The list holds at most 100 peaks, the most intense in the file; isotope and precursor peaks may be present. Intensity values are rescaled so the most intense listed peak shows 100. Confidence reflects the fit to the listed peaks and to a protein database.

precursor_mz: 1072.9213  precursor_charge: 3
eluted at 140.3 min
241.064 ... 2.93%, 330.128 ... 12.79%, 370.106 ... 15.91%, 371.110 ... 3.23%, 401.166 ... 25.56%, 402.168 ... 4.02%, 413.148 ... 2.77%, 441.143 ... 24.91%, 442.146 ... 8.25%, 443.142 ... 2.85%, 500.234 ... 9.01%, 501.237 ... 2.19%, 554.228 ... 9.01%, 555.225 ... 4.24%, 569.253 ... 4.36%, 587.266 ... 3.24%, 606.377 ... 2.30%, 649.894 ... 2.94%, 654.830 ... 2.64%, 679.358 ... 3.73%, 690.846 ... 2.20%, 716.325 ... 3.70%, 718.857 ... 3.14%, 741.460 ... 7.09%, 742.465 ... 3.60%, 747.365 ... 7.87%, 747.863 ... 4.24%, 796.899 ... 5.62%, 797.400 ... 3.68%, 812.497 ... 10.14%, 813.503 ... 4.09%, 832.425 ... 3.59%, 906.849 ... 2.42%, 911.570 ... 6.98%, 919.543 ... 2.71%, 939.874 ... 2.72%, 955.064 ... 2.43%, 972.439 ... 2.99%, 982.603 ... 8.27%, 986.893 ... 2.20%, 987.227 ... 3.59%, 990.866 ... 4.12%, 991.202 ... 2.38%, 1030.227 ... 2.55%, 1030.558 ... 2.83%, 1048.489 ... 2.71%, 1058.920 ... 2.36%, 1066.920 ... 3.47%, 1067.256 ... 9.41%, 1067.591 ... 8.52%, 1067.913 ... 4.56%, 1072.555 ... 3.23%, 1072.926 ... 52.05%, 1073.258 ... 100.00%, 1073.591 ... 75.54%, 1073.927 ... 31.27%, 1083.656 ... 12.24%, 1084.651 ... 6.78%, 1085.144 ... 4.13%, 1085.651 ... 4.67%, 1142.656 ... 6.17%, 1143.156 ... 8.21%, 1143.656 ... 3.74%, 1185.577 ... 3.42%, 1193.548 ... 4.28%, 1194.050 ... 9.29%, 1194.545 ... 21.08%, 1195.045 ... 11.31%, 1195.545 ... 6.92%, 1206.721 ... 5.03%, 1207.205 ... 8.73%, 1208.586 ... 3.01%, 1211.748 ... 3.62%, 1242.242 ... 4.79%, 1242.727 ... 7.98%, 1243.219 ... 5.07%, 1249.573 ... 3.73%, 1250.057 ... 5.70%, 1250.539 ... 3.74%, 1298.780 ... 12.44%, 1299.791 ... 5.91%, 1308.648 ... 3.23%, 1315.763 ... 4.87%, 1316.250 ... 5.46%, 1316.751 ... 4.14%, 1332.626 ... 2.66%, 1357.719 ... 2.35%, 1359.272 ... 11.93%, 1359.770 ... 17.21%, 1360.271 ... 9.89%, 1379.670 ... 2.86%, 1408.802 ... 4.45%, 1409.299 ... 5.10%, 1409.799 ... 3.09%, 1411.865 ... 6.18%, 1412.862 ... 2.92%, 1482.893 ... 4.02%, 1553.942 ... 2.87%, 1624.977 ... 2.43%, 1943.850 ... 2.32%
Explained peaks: 741.460 -> y6, 812.497 -> y7 +A, 911.570 -> y8 +V, 982.603 -> y9 +A, 1083.656 -> y10 +T, 1211.748 -> y11 +K, 606.377 -> y11++, 1298.780 -> y12 +S, 649.894 -> y12++, 1411.865 -> y13 +I, 1482.893 -> y14 +A, 1553.942 -> y15 +A, 1624.977 -> y16 +A, 919.543 -> y19++ +GGV, 955.064 -> y20++ +A, 1142.656 -> y23++ +DFL, 1206.721 -> y24++ +K, 1242.242 -> y25++ +A, 1315.763 -> y26++ +F, 1359.272 -> y27++ +S, 1408.802 -> y28++ +V, 986.893 -> y30+++ +AA, 330.128 -> b3 +[Acetyl]-TDA, 401.166 -> b4 +A, 500.234 -> b5 +V, 587.266 -> b6 +S, 1048.489 -> b10, 1308.648 -> b12 +FL, 654.830 -> b12++, 1379.670 -> b13 +A, 718.857 -> b14++ +G, 747.365 -> b15++ +G, 796.899 -> b16++ +V, 832.425 -> b17++ +A, 569.253 -> b6-H2O, 716.325 -> b7-H2O, 1066.920 -> precursor-H2O+++, 1067.256 -> precursor-NH3+++, 1072.926 -> precursor+++, 402.168 -> b4 iso1, 501.237 -> b5 iso1, 742.465 -> y6 iso1, 747.863 -> b15++ iso1, 797.400 -> b16++ iso1, 813.503 -> y7 iso1, 987.227 -> y30+++ iso1, 1067.591 -> precursor-NH3+++ iso1, 1073.258 -> precursor+++ iso1, 1073.591 -> precursor+++ iso2, 1073.927 -> precursor+++ iso3, 1084.651 -> y10 iso1, 1085.651 -> y10 iso2, 1143.156 -> y23++ iso1, 1143.656 -> y23++ iso2, 1299.791 -> y12 iso1, 1359.770 -> y27++ iso1, 1360.271 -> y27++ iso2, 1409.299 -> y28++ iso1, 1409.799 -> y28++ iso2, 1412.862 -> y13 iso1
Putative IDs:
- [Acetyl]-TDAAVSFAKDFLAGGVAAAISKTAVAPIERVK [secure, 99%]
Modified residues: acetylation on the N-terminus
Molecular formula: C145H238N38O44
Error: -4.1 ppm
Intensity explained: 72%
Backbone bonds with an ion: 24 of 31
Observed mass: 3215.742 Da

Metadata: The study's record names Homo sapiens and Mus musculus. Protease used: trypsin. Spectra were acquired on Q Exactive.